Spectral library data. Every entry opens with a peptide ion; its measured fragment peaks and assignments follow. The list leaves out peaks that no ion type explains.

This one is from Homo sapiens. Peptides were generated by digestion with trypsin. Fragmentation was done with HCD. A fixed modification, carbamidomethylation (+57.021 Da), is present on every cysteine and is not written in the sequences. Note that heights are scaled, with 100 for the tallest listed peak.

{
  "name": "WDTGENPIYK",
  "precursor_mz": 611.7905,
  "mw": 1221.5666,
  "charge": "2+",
  "Mz": [86.097, 87.056, 129.103, 130.086, 136.075, 147.113, 159.092, 183.149, 211.143, 212.103, 274.121, 292.164, 302.113, 310.176, 325.186, 374.207, 520.314, 634.353, 686.235, 820.420, 921.462, 1019.461, 1036.500],
  "rel": [72, 12, 19, 13, 4, 26, 100, 6, 3, 22, 3, 4, 21, 38, 17, 3, 32, 21, 4, 21, 44, 5, 32],
  "ann": ["L/I immonium", "N immonium", "y1-H2O+", "y1-NH3+", "Y immonium", "y1+", "W immonium", "PI-CO internal", "PI internal", "NP internal", "a2+", "y2-H2O+", "b2+", "y2+", "NPI internal", "PIY internal", "y4+", "y5+", "b6-NH3+", "y7+", "y8+", "y9-NH3+", "y9+"]
}
Confidence: fairly confident

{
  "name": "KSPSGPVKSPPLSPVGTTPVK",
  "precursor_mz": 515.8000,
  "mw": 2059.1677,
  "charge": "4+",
  "Mz": [129.102, 130.086, 147.113, 157.097, 198.124, 216.135, 313.185, 343.234, 395.227, 399.739, 400.236, 438.233, 457.242, 474.270, 483.269, 588.340, 602.350, 623.346, 653.356, 701.418, 798.473],
  "rel": [100, 19, 26, 16, 7, 6, 10, 27, 7, 10, 10, 10, 9, 4, 11, 6, 42, 7, 8, 19, 15],
  "ann": ["y1-H2O+", "y1-NH3+", "y1+", "b3++", "b2-H2O+", "b2+", "b3+", "y3+", "SPPL internal", "y8++", "y8++ 13C", "PSGPV internal", "b5+", "b10-H2O++", "b10++", "b12++", "y6+", "b13-NH3++", "b7+", "y7+", "y8+"]
}
Confidence: confident

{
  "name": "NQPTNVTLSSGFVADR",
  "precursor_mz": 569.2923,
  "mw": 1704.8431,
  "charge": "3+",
  "Mz": [120.082, 175.120, 201.125, 226.084, 243.111, 295.143, 304.165, 313.152, 361.186, 412.221, 441.215, 460.256, 513.271, 555.253, 607.322, 637.299, 654.321, 664.344, 737.363, 751.375, 755.374, 820.390, 838.411, 951.498, 1052.544],
  "rel": [22, 44, 4, 23, 46, 14, 4, 20, 28, 23, 4, 34, 13, 24, 22, 5, 23, 64, 26, 60, 22, 6, 100, 31, 16],
  "ann": ["F immonium", "y1+", "VT internal", "b2-NH3+", "b2+", "PTN-H2O internal", "y5++", "PTN internal", "y3+", "PTNV internal", "b4+", "y4+", "PTNVT internal", "b5+", "y5+", "b6-NH3+", "b6+", "y6+", "b7-H2O+", "y7+", "b7+", "y8-H2O+", "y8+", "y9+", "y10+"]
}
Confidence: confident